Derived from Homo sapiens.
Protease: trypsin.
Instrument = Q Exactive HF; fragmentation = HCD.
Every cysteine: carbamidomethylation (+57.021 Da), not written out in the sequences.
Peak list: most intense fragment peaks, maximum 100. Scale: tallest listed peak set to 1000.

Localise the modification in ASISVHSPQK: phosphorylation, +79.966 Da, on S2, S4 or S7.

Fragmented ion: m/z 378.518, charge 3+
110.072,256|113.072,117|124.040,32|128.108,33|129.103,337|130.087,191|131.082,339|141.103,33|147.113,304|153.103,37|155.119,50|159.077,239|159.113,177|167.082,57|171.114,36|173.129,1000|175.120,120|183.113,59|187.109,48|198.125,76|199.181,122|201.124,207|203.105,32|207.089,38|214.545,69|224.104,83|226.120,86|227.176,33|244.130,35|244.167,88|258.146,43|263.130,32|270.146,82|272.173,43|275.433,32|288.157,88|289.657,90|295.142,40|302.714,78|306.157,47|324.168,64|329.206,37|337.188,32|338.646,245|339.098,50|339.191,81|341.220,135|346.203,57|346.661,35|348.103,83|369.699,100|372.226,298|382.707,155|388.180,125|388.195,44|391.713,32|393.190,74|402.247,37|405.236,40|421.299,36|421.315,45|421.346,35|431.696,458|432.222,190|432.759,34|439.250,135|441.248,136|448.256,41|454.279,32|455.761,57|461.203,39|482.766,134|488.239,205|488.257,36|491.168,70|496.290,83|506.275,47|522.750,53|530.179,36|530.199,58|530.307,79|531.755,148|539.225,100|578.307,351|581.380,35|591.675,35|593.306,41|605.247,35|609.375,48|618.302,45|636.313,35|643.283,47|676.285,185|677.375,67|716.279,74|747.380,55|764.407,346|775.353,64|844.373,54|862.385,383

ASISVHS[Phospho]PQK, modified at S7. Looking at y5²⁺ at 338.646, y6²⁺ at 388.180 and y5 at 676.285, the match is with S7, not with S4. A modification at S7 accounts for y5²⁺ at 338.646, y7²⁺ at 431.696 and y7 at 862.385, whereas one at S2 does not.

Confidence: very strong, 99%
Matched peaks: 147.113 y1, 372.226 y3, 539.225 y4, 676.285 y5, 338.646 y5²⁺, 775.353 y6, 388.180 y6²⁺, 862.385 y7, 431.696 y7²⁺, 488.239 y8²⁺, 531.755 y9²⁺, 159.077 b2, 129.103 y1-H2O, 130.087 y1-NH3, 258.146 y2-NH3, 441.248 y4-H3PO4, 578.307 y5-H3PO4, 289.657 y5-H3PO4²⁺, 677.375 y6-H3PO4, 339.191 y6-H3PO4²⁺, 764.407 y7-H3PO4, 844.373 y7-H2O, 382.707 y7-H3PO4²⁺, 439.250 y8-H3PO4²⁺, 482.766 y9-H3PO4²⁺, 522.750 y9-H2O²⁺, 131.082 a2, 244.167 a3, 159.113 int SV-CO, 173.129 int SI-CO, 183.113 int SI-H2O, 187.109 int SV, 198.125 int PQ-CO, 201.124 int SI, 226.120 int PQ, 270.146 int SIS-H2O, 288.157 int SIS, 306.157 int SVH-H2O, 324.168 int SVH, 491.168 int SVHS[Phospho], 530.179 int HS[Phospho]PQ, 110.072 imm H